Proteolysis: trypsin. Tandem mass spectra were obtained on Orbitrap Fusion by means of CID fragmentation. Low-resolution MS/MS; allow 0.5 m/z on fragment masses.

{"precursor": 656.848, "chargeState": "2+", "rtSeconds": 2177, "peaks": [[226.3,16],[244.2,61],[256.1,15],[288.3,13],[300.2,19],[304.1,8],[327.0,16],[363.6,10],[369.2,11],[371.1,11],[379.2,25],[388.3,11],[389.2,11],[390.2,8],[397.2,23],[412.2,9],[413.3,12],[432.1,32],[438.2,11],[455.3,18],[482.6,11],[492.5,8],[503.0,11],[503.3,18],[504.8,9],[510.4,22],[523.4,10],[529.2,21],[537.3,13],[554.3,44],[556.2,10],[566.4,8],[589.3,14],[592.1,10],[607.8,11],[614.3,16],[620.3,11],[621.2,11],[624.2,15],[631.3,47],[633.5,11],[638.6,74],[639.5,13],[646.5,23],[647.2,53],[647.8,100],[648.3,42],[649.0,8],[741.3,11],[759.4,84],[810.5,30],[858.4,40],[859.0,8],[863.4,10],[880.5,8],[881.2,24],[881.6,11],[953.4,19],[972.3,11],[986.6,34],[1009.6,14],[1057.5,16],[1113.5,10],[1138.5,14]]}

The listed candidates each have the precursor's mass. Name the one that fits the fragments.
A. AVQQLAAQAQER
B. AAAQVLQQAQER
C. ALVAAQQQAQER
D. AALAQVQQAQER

D, sequence AALAQVQQAQER. Totals of matched b and y ions: 9 for A, 11 for B, 11 for C and 18 for D.

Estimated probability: 99%
Peak identities: y2 = 304.1; y3 = 432.1; y4 = 503.3; y5 = 631.3; y6 = 759.4; y7 = 858.4; y8 = 986.6; y9 = 1057.5; b3 = 256.1; b4 = 327.0; b5 = 455.3; b6 = 554.3; b8 = 810.5; b9 = 881.6; b10 = 1009.6; b11 = 1138.5; y5-NH3 = 614.3; b5-NH3 = 438.2; b6-NH3 = 537.3; b9-H2O = 863.4; prec-H2O^2+ = 647.8